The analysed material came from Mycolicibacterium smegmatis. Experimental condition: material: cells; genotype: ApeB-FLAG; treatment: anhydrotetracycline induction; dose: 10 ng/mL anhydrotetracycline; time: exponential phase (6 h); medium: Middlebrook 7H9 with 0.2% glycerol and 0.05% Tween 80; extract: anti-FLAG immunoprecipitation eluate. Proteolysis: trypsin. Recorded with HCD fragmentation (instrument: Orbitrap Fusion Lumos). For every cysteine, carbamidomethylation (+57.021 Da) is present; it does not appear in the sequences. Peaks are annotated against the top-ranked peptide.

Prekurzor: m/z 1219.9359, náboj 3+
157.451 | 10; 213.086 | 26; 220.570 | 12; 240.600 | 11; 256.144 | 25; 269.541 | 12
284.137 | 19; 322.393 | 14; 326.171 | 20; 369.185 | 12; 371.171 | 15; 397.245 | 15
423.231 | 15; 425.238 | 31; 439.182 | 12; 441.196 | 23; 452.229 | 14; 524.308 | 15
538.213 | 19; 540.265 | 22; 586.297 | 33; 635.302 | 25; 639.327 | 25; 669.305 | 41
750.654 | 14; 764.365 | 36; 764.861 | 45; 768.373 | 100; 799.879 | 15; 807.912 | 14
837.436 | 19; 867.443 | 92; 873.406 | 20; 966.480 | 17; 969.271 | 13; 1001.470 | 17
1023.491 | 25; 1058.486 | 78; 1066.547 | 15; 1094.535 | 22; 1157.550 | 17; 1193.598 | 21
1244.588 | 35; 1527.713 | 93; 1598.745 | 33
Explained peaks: y3 +FTR 423.231 | y4 +Y 586.297 | y7 +SAE 873.406 | y8 +Q 1001.470 | y9 +G 1058.486 | y10 +V 1157.550 | y11 +S 1244.588 | y13 +PW 1527.713 | y13(2+) 764.365 | y14 +A 1598.745 | y14(2+) 799.879 | b4 441.196 | b6 +DL 669.305 | b7 +V 768.373 | b8 +V 867.443 | b5-H2O 538.213 | int(DP) 213.086 | int(PW-CO) 256.144 | int(PW) 284.137 | int(PDL) 326.171 | int(PWS) 371.171 | int(PDLV) 425.238 | int(PDPE) 439.182 | int(PDLVV) 524.308 | y13(2+)+i 764.861
Putative peptide: EVDPDLVVPDPELTLAEGAVAPWSVGQSAEYFTR
How sure: strong
PTMs: none
Elemental formula: C165H249N39O55
Precursor mass error: -0.8 ppm
Share of listed intensity explained: 73%
Source protein: UvrABC system protein A (uvrA, A0QYW4)
Protein positions: 293-326
Precursor neutral mass: 3656.786 Da
Order not shown by the fragments: E1-P4, D5-L6, P9-V20, P22-W23, S28-E30, F32-R34